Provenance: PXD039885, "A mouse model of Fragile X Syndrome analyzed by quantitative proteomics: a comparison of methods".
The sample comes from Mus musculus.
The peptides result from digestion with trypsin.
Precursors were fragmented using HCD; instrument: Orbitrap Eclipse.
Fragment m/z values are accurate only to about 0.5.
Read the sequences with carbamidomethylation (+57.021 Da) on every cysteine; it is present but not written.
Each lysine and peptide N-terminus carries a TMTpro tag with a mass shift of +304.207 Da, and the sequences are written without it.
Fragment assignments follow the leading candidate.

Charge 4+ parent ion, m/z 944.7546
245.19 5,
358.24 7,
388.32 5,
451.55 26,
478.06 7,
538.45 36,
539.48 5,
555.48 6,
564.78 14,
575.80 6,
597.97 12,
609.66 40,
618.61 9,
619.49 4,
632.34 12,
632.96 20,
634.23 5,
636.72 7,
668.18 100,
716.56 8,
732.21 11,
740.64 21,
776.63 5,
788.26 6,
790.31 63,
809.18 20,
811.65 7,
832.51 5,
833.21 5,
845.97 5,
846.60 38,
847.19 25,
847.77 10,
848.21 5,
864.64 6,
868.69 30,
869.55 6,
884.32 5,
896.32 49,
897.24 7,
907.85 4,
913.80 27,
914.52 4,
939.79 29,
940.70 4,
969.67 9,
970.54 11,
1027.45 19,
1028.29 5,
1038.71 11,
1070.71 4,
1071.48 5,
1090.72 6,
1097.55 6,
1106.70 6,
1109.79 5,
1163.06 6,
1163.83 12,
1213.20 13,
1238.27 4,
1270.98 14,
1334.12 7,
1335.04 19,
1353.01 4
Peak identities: 451.55 [y1], 538.45 [y2], 539.48 [y2+i], 555.48 [y9^2], 609.66 [y3], 668.18 [b10^2], 716.56 [b11^2], 740.64 [y4], 776.63 [b4-H2O], 790.31 [b12^2], 811.65 [y5], 846.60 [b13^2], 868.69 [y6], 869.55 [y6+i], 896.32 [b14^2], 939.79 [y7], 969.67 [b15^2], 1027.45 [b16^2], 1038.71 [y8], 1070.71 [b17^2], 1109.79 [y9], 1353.01 [y11]
Likeliest peptide: RVSM(ox)ELGGLAPFIVFDSANVDQAVAGAMASK [0.99]
Monoisotopic mass: 3774.9934 Da
Precursor mass error: -1.1 ppm
Matched intensity: 58%
Bonds covered: 18 of 30
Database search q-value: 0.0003
Protein: Succinate-semialdehyde dehydrogenase, mitochondrial (Aldh5a1, Q8BWF0)
Protein positions: 290-320
Organism: Mus musculus
Residues the ladder does not order: R1-A10, A18-V20, D21-Q22